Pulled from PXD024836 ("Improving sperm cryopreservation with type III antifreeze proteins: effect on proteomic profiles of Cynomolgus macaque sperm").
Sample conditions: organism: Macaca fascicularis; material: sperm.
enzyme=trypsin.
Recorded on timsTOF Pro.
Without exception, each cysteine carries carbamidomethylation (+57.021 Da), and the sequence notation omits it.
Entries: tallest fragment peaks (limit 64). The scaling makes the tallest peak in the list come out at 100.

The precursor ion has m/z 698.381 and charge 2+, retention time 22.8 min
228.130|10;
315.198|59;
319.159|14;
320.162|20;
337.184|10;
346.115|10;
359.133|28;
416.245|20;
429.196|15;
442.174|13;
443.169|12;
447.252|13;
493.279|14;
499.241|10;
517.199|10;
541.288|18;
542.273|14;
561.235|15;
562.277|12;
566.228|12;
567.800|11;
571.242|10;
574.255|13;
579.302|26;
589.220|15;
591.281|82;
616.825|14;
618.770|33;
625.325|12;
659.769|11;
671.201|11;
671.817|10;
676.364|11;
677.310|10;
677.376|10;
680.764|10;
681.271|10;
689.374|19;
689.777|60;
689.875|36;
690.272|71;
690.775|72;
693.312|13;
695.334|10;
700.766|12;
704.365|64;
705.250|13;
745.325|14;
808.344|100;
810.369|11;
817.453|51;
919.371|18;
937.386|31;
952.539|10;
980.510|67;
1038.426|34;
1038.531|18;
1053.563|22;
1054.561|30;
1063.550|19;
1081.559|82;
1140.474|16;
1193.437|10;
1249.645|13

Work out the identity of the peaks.
y3 +PAK	315.198
y4 +T	416.245
y5 +Y	579.302
b5	591.281
b6 +I	704.365
b7 +I	817.453
b8 +Y	980.510
b9 +T	1081.559
b9 2+	541.288
b11 +PA	1249.645
b11 2+	625.325
y5-NH3	562.277
b5-NH3	574.255
b9-H2O	1063.550
a9	1053.563
parent-H2O 2+	689.374
parent-NH3 2+	689.875

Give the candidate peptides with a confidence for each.
RVYGDIIYTPAK (99%)

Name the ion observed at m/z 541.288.
It is b9 2+ at m/z 541.288: the first 9 residues (RVYGDIIYT), charge 2+.

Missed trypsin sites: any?
1: after R1.